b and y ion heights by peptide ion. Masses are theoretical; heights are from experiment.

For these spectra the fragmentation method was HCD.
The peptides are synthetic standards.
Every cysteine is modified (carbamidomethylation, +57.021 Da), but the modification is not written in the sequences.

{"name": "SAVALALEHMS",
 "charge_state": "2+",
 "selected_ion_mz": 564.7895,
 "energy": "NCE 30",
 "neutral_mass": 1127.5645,
 "mz_values": [106.050, 159.076, 237.090, 258.145, 329.182, 374.149, 400.702, 436.221, 442.266, 446.748, 485.755, 503.192, 513.303, 616.276, 626.387, 687.313, 755.430, 800.397, 871.434, 892.489, 970.503],
 "intensity_values": [20, 609, 60, 999, 619, 599, 60, 10, 150, 20, 30, 260, 80, 400, 10, 799, 20, 549, 749, 30, 160],
 "ann": ["y1", "b2", "y2", "b3", "b4", "y3", "y7^2+", "y8^2+", "b5", "b9^2+", "y9^2+", "y4", "b6", "y5", "b7", "y6", "b8", "y7", "y8", "b9", "y9"]}

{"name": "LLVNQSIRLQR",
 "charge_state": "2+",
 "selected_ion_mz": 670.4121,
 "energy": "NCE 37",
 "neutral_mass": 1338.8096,
 "mz_values": [175.119, 227.175, 303.178, 326.244, 386.743, 416.262, 440.287, 450.772, 507.794, 557.328, 613.870, 924.562, 1014.580, 1113.649, 1165.705],
 "intensity_values": [749, 999, 40, 90, 30, 200, 30, 90, 110, 260, 220, 110, 140, 40, 200],
 "ann": ["y1", "b2", "y2", "b3", "y6^2+", "y3", "b4", "y7^2+", "y8^2+", "y9^2+", "y10^2+", "b8", "y8", "y9", "b10"]}

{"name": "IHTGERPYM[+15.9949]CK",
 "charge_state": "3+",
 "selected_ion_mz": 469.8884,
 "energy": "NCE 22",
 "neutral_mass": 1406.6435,
 "mz_values": [251.150, 528.734, 579.258, 647.787],
 "intensity_values": [258, 97, 999, 129],
 "ann": ["b2", "y8^2+", "y9^2+", "y10^2+"]}

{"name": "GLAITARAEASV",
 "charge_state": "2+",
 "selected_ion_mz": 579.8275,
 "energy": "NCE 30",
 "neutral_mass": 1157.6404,
 "mz_values": [118.086, 171.113, 205.118, 242.150, 276.155, 355.234, 442.253, 632.336, 703.373, 804.421, 883.500, 917.505, 954.537, 988.542, 1041.569],
 "intensity_values": [120, 410, 270, 629, 60, 50, 30, 50, 230, 999, 170, 380, 210, 330, 100],
 "ann": ["y1", "b2", "y2", "b3", "y3", "b4", "b9^2+", "y6", "y7", "y8", "b9", "y9", "b10", "y10", "b11"]}

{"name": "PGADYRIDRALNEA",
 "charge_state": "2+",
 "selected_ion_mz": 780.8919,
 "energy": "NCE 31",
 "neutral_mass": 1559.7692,
 "mz_values": [155.081, 226.119, 333.140, 341.146, 522.765, 558.283, 610.823, 614.825, 660.310, 668.336, 671.847, 673.363, 703.855, 732.365, 736.368, 788.390, 888.421, 901.474, 1220.638],
 "intensity_values": [20, 20, 20, 50, 40, 20, 999, 20, 20, 10, 20, 150, 10, 20, 130, 20, 110, 40, 10],
 "ann": ["b2", "b3", "y3", "b4", "b9^2+", "b10^2+", "y10^2+", "b11^2+", "b6", "y11^2+", "b12^2+", "y6", "y12^2+", "y13^2+", "b13^2+", "y7", "b8", "y8", "y10"]}

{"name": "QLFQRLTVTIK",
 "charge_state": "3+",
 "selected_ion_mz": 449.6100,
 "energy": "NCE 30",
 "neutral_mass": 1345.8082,
 "mz_values": [147.113, 242.150, 260.197, 361.245, 389.218, 415.777, 460.313, 479.806, 553.340, 561.361, 600.859, 609.882, 674.445],
 "intensity_values": [649, 50, 180, 190, 20, 270, 140, 599, 999, 160, 50, 170, 60],
 "ann": ["y1", "b2", "y2", "y3", "b3", "y7^2+", "y4", "y8^2+", "y9^2+", "y5", "b10^2+", "y10^2+", "y6"]}